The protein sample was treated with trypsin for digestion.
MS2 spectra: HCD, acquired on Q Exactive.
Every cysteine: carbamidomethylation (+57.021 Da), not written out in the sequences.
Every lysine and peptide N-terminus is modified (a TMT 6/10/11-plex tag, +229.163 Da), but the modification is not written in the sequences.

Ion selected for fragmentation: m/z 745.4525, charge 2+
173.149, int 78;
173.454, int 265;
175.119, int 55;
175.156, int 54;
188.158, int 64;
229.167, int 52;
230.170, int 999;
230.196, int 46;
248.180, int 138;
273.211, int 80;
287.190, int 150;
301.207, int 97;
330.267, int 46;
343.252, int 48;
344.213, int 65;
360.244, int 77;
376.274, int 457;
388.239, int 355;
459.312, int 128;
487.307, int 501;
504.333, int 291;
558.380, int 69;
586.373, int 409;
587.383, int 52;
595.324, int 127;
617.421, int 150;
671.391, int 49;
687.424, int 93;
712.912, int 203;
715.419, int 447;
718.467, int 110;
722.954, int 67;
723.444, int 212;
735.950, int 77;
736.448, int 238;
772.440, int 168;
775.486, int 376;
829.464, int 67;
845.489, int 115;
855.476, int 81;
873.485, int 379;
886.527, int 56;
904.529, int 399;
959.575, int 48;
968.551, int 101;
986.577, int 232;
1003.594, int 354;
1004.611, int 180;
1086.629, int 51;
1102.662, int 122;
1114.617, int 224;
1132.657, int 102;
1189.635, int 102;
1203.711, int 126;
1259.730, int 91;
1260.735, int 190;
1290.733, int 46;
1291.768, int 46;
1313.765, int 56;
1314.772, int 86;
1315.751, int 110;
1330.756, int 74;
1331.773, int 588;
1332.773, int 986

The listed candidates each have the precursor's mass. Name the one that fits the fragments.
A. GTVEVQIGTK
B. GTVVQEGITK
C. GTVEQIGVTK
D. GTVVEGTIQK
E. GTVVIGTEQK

Option: D; peptide: GTVVEGTIQK. In terms of matched b and y ions, the counts are 10 for A, 10 for B, 8 for C, 18 for D and 12 for E.

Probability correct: 0.99
What each peak is: 376.274: y(1) | 504.333: y(2) | 617.421: y(3) | 718.467: y(4) | 775.486: y(5) | 904.529: y(6) | 1003.594: y(7) | 1102.662: y(8) | 1203.711: y(9) | 287.190: b(1) | 388.239: b(2) | 487.307: b(3) | 586.373: b(4) | 715.419: b(5) | 772.440: b(6) | 873.485: b(7) | 986.577: b(8) | 1114.617: b(9) | 886.527: y(6)-H2O | 855.476: b(7)-H2O | 968.551: b(8)-H2O | 360.244: a(2) | 459.312: a(3) | 558.380: a(4) | 687.424: a(5) | 845.489: a(7) | 1086.629: a(9) | 736.448: prec-H2O^2 | 230.170: intact tag